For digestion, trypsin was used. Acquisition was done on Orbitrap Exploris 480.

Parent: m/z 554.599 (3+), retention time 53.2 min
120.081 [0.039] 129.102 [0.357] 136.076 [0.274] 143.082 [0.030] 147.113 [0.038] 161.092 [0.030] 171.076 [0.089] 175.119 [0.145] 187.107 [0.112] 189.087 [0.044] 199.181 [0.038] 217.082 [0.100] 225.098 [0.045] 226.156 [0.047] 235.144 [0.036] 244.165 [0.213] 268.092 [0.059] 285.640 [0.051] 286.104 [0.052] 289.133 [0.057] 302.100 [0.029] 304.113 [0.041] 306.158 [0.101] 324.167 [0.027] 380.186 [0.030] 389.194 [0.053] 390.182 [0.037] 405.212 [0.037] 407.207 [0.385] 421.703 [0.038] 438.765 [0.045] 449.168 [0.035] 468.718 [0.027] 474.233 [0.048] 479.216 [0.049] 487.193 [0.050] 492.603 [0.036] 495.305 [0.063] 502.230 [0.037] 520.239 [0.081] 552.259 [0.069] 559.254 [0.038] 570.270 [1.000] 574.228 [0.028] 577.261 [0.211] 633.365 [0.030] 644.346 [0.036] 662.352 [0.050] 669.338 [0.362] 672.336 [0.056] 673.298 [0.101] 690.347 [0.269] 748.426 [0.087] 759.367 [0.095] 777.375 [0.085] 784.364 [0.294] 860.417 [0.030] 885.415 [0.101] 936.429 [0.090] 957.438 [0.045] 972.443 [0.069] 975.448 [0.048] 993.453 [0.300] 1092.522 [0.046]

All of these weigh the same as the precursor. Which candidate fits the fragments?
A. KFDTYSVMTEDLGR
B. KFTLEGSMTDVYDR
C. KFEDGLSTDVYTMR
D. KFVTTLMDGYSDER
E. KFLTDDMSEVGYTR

Answer: C

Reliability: high, 99%
Ion assignments: 570.270 = y4 | 407.207 = y3 | 669.338 = y5 | 993.453 = b9 | 784.364 = y6 | 136.076 = immonium Y | 690.347 = b6 | 577.261 = b5 | 175.119 = y1 | 306.158 = y2 | 885.415 = y7 | 217.082 = internal TD | 759.367 = b7-H2O | 171.076 = internal ST-H2O | 777.375 = b7 | 520.239 = b4 | 972.443 = y8 | 552.259 = y4-H2O | 289.133 = b5^2 | 672.336 = b6-H2O | 389.194 = b7^2 | 286.104 = internal STD-H2O | 285.640 = y4^2 | 662.352 = a6 | 479.216 = internal TDVY | 975.448 = b9-H2O | 1092.522 = b10 | 189.087 = internal ST | 304.113 = internal STD | 120.081 = immonium F | 559.254 = b5-H2O | 405.212 = b3 | 502.230 = b4-H2O | 390.182 = y3-NH3 | 449.168 = internal FEDG | 380.186 = b7-H2O^2 | 161.092 = internal ST-CO | 860.417 = b8-H2O | 302.100 = internal EDG